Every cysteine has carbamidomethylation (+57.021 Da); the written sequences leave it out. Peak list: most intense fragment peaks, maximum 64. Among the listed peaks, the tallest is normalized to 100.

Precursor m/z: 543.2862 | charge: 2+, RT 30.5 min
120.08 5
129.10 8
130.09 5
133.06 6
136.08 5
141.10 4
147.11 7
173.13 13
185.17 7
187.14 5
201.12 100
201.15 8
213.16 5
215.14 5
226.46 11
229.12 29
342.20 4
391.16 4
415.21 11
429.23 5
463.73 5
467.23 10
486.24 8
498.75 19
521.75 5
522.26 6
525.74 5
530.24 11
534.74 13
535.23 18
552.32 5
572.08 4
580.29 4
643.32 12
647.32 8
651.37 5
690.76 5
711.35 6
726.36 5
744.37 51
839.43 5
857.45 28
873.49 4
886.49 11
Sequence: DIITLDHMK (confidence 0.99)
PTMs: none
Explained intensity: 59%
Backbone bonds with an ion: 6 of 8
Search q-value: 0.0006
Order taken from the database: D1-I2, H7-M8
Marked peaks: {"129.10": "y1-H2O+", "130.09": "y1-NH3+", "147.11": "y1+", "187.14": "IT-CO internal", "201.12": "a2+", "215.14": "IT internal", "229.12": "b2+", "342.20": "b3+", "415.21": "y3+", "429.23": "y7++", "467.23": "TLDH internal", "530.24": "y4+", "643.32": "y5+", "726.36": "y6-H2O+", "744.37": "y6+", "857.45": "y7+"}

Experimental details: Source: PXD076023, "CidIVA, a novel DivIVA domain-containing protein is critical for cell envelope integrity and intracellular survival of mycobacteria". Experimental condition: organism: Mycobacterium smegmatis; material: cell lysate immunoprecipitate; treatment: anti-FLAG pull-down; time: 12 h growth. Cleaved with trypsin. The instrument was orbitrap, and the fragmentation method was HCD.